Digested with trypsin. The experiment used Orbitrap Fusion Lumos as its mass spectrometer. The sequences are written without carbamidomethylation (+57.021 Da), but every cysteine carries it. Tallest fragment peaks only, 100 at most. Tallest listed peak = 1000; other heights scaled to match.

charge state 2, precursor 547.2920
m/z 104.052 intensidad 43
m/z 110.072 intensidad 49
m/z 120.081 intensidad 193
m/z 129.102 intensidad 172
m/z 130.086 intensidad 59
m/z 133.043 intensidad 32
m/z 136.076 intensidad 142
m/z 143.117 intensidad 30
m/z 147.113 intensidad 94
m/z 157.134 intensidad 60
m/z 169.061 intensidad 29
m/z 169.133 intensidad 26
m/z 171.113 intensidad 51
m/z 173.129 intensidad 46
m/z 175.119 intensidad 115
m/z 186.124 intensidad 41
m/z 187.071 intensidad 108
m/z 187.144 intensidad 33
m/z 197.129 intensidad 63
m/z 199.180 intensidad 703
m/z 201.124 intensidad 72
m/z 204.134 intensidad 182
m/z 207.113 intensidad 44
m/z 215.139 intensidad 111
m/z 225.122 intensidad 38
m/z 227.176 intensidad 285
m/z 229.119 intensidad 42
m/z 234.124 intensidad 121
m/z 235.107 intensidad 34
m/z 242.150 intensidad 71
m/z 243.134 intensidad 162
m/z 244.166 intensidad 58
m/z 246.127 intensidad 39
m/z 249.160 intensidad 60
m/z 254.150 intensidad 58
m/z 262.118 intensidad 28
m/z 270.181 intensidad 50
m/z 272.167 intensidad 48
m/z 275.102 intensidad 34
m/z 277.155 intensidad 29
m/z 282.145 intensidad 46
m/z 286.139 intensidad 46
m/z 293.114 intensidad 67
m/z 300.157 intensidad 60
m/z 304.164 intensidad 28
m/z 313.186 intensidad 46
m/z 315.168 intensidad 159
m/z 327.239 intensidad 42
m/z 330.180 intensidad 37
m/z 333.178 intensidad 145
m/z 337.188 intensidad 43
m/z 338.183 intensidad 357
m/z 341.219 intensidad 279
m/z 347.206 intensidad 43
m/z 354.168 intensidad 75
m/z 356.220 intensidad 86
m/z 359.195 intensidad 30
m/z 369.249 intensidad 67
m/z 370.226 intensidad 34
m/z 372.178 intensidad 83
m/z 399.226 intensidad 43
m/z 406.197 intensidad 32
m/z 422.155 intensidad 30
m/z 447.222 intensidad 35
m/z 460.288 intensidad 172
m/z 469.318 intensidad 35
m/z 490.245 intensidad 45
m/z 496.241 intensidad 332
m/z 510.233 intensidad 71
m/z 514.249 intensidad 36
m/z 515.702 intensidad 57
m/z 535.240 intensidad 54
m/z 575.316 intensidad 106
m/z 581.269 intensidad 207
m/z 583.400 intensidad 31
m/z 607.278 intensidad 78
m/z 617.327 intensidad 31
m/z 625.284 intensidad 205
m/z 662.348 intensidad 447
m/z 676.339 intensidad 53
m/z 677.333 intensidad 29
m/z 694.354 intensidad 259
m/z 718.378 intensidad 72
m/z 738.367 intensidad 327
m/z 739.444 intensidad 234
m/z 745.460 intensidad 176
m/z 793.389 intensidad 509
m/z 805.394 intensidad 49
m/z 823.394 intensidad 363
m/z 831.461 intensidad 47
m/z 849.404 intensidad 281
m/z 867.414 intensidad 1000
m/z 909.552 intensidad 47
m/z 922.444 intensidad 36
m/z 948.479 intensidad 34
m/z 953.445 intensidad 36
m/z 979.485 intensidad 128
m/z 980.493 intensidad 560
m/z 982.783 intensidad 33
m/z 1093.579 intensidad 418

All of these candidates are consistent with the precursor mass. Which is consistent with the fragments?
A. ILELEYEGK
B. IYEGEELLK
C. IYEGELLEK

A

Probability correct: 99%
Ion assignments: 147.11 = y1+; 204.13 = y2+; 333.18 = y3+; 496.24 = y4+; 625.28 = y5+; 738.37 = y6+; 867.41 = y7+; 980.49 = y8+; 227.18 = b2+; 356.22 = b3+; 129.10 = y1-H2O+; 130.09 = y1-NH3+; 186.12 = y2-H2O+; 315.17 = y3-H2O+; 607.28 = y5-H2O+; 849.40 = y7-H2O+; 199.18 = a2+; 1093.58 = parent+; 354.17 = internal ELE-H2O; 372.18 = internal ELE; 406.20 = internal LEY; 422.16 = internal EYE; 535.24 = internal ELEY; 136.08 = imm(Y)